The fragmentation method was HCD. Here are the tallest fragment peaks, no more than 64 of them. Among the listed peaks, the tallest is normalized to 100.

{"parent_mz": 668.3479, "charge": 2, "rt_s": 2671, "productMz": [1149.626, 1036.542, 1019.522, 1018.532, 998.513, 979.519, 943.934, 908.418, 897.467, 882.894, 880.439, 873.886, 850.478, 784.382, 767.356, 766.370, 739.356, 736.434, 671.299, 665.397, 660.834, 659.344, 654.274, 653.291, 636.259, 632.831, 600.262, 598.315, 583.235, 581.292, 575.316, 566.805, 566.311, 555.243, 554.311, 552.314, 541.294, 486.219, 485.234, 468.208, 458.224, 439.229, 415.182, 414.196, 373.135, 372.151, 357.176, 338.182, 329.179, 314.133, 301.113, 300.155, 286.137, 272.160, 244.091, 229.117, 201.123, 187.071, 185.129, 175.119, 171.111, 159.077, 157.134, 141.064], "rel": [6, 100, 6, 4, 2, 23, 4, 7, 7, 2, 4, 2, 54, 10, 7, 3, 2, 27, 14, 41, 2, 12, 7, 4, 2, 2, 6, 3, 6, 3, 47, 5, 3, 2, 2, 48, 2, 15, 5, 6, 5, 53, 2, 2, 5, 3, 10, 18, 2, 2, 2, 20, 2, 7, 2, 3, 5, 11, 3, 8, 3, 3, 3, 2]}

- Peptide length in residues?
  12 residues in total.

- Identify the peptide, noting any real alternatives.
  1) ADIGENALLTYR, very high, 99%

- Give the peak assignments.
  int AL-CO: 157.134
a2: 159.077
int IG: 171.111
y1: 175.119
int AL: 185.129
b2: 187.071
int DI-CO: 201.123
int DI: 229.117
int EN: 244.091
a3: 272.160
int DIG: 286.137
b3: 300.155
int GEN: 301.113
a4: 329.179
y2: 338.182
b4: 357.176
int GENA: 372.151
int IGEN: 414.196
int DIGE: 415.182
y3: 439.229
a5: 458.224
b5-H2O: 468.208
b5: 486.219
y4: 552.314
y10-H2O(2+): 566.311
y10-NH3(2+): 566.805
y10(2+): 575.316
b6-NH3: 583.235
b6: 600.262
y11(2+): 632.831
b7-H2O: 653.291
b7-NH3: 654.274
precursor-H2O(2+): 659.344
y5: 665.397
b7: 671.299
y6: 736.434
b8-H2O: 766.370
b8-NH3: 767.356
b8: 784.382
y7: 850.478
b9-NH3: 880.439
b9: 897.467
y8: 979.519
b10: 998.513
y9-H2O: 1018.532
y9-NH3: 1019.522
y9: 1036.542
y10: 1149.626